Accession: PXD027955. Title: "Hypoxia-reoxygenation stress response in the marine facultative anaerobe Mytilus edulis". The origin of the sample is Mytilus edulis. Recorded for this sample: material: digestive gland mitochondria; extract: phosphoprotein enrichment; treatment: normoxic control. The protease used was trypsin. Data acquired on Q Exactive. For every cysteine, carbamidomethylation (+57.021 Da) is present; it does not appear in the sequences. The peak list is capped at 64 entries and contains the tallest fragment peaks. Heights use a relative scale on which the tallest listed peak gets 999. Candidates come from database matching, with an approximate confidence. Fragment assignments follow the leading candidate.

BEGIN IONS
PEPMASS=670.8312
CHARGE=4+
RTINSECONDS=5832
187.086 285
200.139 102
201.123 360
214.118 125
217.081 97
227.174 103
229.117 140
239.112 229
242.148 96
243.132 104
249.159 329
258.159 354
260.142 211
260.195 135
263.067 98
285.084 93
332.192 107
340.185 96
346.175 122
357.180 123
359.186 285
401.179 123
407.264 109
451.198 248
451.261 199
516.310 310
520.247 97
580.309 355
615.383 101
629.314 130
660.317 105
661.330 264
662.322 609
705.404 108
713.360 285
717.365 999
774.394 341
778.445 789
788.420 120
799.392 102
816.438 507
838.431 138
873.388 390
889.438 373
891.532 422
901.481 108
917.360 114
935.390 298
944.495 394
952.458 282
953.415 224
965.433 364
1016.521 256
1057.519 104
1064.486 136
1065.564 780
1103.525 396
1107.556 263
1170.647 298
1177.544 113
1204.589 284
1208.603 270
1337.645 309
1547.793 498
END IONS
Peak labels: [(258.159, "a2"), (340.185, "internal PIE"), (359.186, "y5 2+"), (401.179, "b3"), (451.261, "y3"), (580.309, "y4"), (660.317, "y10-H2O 2+"), (717.365, "y5"), (774.394, "y12 2+"), (816.438, "y6"), (838.431, "y13 2+"), (944.495, "y7"), (1107.556, "y8"), (1208.603, "y9"), (1337.645, "y10"), (1547.793, "y12")]
Proposed peptide: VWDLQM(+15.99)DTKPIETYQVHEYLR (confidence 99%)
Formula: C121H182N30O37S | Theoretical neutral mass: 2679.3003 Da | Intensity explained: 32% | Bonds covered: 11 of 20 | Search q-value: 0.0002 | Species: Mytilus edulis | Measured neutral mass: 2679.296 Da